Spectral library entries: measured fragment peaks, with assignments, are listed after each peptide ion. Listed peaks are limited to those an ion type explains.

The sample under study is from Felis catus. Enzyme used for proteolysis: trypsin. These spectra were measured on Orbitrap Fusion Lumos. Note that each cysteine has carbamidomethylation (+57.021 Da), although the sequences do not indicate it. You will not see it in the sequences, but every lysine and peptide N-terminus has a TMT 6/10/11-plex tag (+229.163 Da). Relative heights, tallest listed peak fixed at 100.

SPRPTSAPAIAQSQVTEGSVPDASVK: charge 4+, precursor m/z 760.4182
mz 101.071 | y 6 | annotation imm Q;
mz 200.102 | y 6 | annotation internal AQ;
mz 213.086 | y 6 | annotation internal PD;
mz 230.169 | y 45 | annotation intact tag;
mz 231.097 | y 6 | annotation internal TE;
mz 376.275 | y 50 | annotation y1;
mz 423.249 | y 23 | annotation y6++;
mz 475.343 | y 11 | annotation y2;
mz 547.811 | y 42 | annotation b9++;
mz 562.374 | y 17 | annotation y3;
mz 604.352 | y 73 | annotation b10++;
mz 633.412 | y 27 | annotation y4;
mz 639.871 | y 48 | annotation b11++;
mz 703.899 | y 63 | annotation b12++;
mz 738.411 | y 14 | annotation b13-H2O++;
mz 747.416 | y 16 | annotation b13++;
mz 802.437 | y 19 | annotation b14-H2O++;
mz 811.445 | y 59 | annotation b14++;
mz 845.490 | y 100 | annotation y6;
mz 860.976 | y 29 | annotation b15++;
mz 911.498 | y 10 | annotation b16++;
mz 1039.046 | y 27 | annotation b19-H2O++;
mz 1048.052 | y 8 | annotation b19++
Confidence in the match: confident, 99%